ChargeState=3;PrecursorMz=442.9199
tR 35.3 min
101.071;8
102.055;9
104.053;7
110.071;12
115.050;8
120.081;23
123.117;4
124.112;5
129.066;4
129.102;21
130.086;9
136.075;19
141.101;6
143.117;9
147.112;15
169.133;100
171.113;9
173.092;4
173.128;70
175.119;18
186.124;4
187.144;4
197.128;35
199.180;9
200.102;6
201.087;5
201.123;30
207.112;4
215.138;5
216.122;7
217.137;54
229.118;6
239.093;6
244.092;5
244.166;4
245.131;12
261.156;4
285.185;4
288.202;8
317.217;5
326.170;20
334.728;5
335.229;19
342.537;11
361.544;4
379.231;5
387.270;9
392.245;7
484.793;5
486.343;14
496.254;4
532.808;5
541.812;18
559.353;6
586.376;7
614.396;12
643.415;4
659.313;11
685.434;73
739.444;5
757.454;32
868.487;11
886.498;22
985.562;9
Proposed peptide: IMPVEPTK[GG]GIK, probability 99%
Mods: a diglycine remnant of ubiquitin on K8
Molecular formula: C59H103N15O17S
Calculated monoisotopic mass: 1325.7377 Da
Error: +0.1 ppm
Intensity explained: 30%
Bond coverage: 7 of 10
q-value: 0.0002
Observed mass: 1325.738 Da
Residues the ladder does not order: I1-M2, P6-T7, G9-I10
What each peak is: 102.055 (immonium E), 104.053 (immonium M), 129.102 (y1-18), 130.086 (y1-17), 147.112 (y1), 217.137 (a2), 245.131 (b2), 317.217 (y3), 326.170 (internal PVE), 361.544 (y9^3), 379.231 (y6^2), 532.808 (y9-18^2), 541.812 (y9^2), 559.353 (y4), 739.444 (y6-18), 757.454 (y6), 868.487 (y7-18), 886.498 (y7), 985.562 (y8)

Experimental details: Taxon: Arabidopsis thaliana. Protease for the digest: trypsin. Fragmentation: HCD; instrument: Q Exactive Plus.